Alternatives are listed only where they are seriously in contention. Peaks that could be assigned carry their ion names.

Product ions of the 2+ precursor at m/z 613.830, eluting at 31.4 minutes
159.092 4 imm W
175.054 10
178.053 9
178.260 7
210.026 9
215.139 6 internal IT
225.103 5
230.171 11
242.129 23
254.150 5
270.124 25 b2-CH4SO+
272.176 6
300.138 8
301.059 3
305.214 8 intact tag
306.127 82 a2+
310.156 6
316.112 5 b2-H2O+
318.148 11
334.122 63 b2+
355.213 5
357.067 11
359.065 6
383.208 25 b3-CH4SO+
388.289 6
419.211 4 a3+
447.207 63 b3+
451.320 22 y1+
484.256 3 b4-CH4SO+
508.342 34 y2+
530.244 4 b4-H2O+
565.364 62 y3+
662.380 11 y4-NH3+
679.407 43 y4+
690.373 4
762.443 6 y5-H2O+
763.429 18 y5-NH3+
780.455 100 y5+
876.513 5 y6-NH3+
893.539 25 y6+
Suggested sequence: M(+15.99)WITNGGK(+304.21)
Match confidence: 0.80
Competing matches: MW(+15.99)ITNGGK(+304.21) (prob. 0.15)

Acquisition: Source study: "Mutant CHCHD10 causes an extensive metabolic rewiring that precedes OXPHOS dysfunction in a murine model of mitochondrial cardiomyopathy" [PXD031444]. The sample was taken from Mus musculus. Proteins were digested with trypsin. The mass spectrometer used was Orbitrap Fusion Lumos, with HCD as the fragmentation method.